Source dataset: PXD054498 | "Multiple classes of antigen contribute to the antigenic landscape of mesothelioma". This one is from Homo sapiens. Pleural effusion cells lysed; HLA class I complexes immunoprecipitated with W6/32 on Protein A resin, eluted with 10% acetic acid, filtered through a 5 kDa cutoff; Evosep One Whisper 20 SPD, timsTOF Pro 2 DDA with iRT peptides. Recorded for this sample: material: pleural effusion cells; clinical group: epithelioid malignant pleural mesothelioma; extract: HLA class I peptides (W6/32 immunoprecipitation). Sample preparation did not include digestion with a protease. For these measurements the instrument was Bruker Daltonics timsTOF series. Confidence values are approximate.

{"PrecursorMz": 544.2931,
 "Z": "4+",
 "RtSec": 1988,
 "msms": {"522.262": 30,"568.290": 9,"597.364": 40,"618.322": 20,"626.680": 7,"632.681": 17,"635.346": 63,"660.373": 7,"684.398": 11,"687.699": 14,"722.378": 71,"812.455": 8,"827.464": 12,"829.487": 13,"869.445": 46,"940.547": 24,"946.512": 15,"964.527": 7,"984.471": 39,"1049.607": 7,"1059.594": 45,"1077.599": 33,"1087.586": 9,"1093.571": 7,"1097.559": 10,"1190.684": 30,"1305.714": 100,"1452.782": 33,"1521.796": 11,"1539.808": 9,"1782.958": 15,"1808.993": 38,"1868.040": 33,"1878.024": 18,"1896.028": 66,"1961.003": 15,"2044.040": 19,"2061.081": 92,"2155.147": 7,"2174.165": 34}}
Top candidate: IVRLDSQKHIDFSLRSPY, 0.99
Modifications: none
Elemental formula: C98H156N28O28
Calculated mass: 2173.1644 Da
Mass error: -9.7 ppm
Matched intensity: 90%
Bond coverage: 13 of 17
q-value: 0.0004
Source protein: Small ribosomal subunit protein uS4 (RPS9, P46781)
Residues: 148-165
Ions assigned: 1305.71 b11, 2061.08 y17, 722.38 y6, 1896.03 b16, 635.35 y5, 869.45 y7, 1059.59 b9-H2O, 597.36 b5, 984.47 y8, 1808.99 b15, 2174.17 parent, 1077.60 b9, 1868.04 a16, 1452.78 b12, 522.26 y4, 1190.68 b10, 940.55 b8, 618.32 y5-NH3, 2044.04 y17-NH3, 1878.02 b16-H2O, 632.68 b16+++, 687.70 y17+++, 1521.80 b13-H2O, 684.40 b6, 1097.56 y9, 1539.81 b13, 1087.59 parent++, 812.46 b7, 1049.61 a9